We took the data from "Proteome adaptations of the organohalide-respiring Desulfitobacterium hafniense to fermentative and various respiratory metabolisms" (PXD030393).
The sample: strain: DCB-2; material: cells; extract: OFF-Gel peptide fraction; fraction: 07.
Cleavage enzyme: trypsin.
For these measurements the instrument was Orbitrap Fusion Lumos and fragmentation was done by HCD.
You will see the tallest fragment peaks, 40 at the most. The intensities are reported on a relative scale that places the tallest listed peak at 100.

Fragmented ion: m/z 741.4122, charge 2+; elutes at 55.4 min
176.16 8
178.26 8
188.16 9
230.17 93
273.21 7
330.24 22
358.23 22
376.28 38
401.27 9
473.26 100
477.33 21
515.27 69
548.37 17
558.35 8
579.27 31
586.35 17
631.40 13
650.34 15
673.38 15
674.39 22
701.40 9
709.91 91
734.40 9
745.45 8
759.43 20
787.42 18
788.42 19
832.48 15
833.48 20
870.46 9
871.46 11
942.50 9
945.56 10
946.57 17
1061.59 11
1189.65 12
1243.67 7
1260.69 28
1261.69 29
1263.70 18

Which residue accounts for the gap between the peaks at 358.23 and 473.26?
The spacing comes out at 115.03. That corresponds to aspartate (D), residue mass 115.03.

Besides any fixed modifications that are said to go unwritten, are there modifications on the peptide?
Yes. To be listed: a TMT 6/10/11-plex tag on the N-terminus, oxidation on M6 and a TMT 6/10/11-plex tag on K9.

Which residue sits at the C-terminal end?
K, that is, lysine.

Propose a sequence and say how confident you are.
[TMT6plex]-QDISNM[Oxidation]ATK[TMT6plex]
Certainty: confident

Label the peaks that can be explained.
376.28	y1 +K[TMT6plex]
477.33	y2 +T
548.37	y3 +A
358.23	b1 +[TMT6plex]-Q
473.26	b2 +D
586.35	b3 +I
673.38	b4 +S
787.42	b5 +N
631.40	y4-CH4SO
745.45	y5-CH4SO
832.48	y6-CH4SO
945.56	y7-CH4SO
870.46	b6-CH4SO
330.24	a1
558.35	a3
759.43	a5
230.17	cleaved tag
788.42	b5 iso1

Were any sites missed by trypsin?
Zero.

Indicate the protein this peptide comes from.
Uncharacterized protein (Dhaf_4448, B8FVQ1), residues 27 to 35.

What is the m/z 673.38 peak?
Peak m/z 673.38 -> b4: the first 4 residues (QDIS), charge 1+.